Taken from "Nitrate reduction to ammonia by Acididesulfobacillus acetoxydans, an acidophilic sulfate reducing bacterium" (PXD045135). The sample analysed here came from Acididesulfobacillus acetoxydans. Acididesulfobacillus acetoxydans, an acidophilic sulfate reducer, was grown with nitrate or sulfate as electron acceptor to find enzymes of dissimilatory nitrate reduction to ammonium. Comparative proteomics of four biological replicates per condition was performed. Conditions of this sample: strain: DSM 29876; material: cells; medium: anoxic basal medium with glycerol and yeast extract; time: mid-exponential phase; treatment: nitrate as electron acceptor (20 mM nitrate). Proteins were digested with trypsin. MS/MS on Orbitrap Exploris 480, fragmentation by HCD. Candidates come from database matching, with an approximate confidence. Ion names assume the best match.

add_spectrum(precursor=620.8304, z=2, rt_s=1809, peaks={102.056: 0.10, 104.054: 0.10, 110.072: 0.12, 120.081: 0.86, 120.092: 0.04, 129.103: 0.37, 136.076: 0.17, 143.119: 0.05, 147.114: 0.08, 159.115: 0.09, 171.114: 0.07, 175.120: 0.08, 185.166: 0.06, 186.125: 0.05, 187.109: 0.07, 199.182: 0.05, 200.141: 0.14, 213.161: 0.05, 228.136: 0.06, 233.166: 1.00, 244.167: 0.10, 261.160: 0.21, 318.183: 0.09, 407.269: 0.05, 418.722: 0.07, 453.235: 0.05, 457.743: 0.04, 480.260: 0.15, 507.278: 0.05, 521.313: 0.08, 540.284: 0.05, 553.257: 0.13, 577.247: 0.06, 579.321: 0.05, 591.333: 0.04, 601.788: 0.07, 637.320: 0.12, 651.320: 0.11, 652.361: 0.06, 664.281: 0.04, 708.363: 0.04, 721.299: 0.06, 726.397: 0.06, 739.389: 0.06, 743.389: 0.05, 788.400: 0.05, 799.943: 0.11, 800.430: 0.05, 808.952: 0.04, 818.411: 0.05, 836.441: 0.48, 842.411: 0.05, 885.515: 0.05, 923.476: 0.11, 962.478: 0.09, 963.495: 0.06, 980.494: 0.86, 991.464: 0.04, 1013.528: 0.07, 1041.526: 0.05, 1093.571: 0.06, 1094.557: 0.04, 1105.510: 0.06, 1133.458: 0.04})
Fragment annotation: y1+ +K (147.114); y3+ +FL (407.269); y4+ +N (521.313); y5+ +M (652.361); y6+ +S (739.389); y7+ +P (836.441); y7++ (418.722); y8+ +S (923.476); y9+ +G (980.494); y10+ +I (1093.571); b2+ +FI (261.160); b3+ +G (318.183); b10+ (1094.557); y1-H2O+ (129.103); y8-H2O++ (453.235); y9-H2O+ (962.478); a2+ (233.166); int. IG-CO (143.119); int. IG (171.114); int. PSMNF (577.247); imm M (104.054); imm F (120.081)
Peptide: FIGSPSMNFLK
Chance of being right: 99%
PTMs: none
Error: +11.3 ppm
Intensity explained: 62%
Bonds covered: 9 of 10
Protein: ABC transporter (DEACI_4028, A0A8S0Y4S8)
Protein positions: 233-243
Taxon: Acididesulfobacillus acetoxydans
Neutral mass: 1239.646 Da
Cleavage: one end was not made by the enzyme
Stretches of unproven order: F9-L10